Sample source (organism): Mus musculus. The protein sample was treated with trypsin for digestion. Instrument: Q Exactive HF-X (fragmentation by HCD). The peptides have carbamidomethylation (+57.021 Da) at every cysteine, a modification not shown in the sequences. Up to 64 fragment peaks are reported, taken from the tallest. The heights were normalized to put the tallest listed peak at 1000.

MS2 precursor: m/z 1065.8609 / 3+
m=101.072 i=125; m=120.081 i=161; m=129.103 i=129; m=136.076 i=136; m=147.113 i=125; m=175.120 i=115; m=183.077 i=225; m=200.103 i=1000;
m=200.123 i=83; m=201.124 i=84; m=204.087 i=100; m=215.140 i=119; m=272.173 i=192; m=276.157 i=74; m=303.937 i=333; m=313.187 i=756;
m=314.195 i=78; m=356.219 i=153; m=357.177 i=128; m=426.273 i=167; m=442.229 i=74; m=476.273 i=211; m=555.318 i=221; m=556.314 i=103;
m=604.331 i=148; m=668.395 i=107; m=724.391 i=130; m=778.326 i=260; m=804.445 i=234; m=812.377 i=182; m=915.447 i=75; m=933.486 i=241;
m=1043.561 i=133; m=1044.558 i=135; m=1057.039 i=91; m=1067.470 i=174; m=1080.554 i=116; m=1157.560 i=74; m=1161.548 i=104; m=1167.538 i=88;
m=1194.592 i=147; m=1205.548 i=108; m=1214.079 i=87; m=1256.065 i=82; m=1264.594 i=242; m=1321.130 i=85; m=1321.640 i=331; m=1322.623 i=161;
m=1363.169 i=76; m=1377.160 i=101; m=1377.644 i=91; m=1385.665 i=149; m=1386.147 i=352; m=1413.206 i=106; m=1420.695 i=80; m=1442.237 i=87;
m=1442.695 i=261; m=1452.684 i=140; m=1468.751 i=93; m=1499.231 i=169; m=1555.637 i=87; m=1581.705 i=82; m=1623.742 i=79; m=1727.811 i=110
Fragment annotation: imm(Q) at 101.072 | imm(F) at 120.081 | y1-H2O+ at 129.103 | y1+ at 147.113 | b2-NH3+ at 183.077 | b2+ at 200.103 | int SL at 201.124 | int IT at 215.140 | y2+ at 276.157 | b3+ at 313.187 | int LLE at 356.219 | b4+ at 426.273 | y4+ at 476.273 | b5+ at 555.318 | y5+ at 604.331 | b6+ at 668.395 | y7+ at 804.445 | y8+ at 933.486 | y9+ at 1080.554 | y10+ at 1194.592 | y20-NH3++ at 1205.548 | y20++ at 1214.079 | y21-NH3++ at 1256.065 | y21++ at 1264.594 | y22++ at 1321.130 | y23-NH3++ at 1377.160 | y23++ at 1385.665 | y12+ at 1452.684 | b13+ at 1468.751 | y14+ at 1727.811
Ranked matches:
#1 AQLLEITNDQDKVFQEENFESLQSLEK: high, 99%
Elemental formula: C139H219N35O51
Monoisotopic mass: 3194.5619 Da
Error: -0.3 ppm
Cleavages seen: 16 of 26
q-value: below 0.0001
Precursor neutral mass: 3194.561 Da
Order taken from the database: A1-Q2, N8-V13, F14-Q15, S21-L22, S24-L25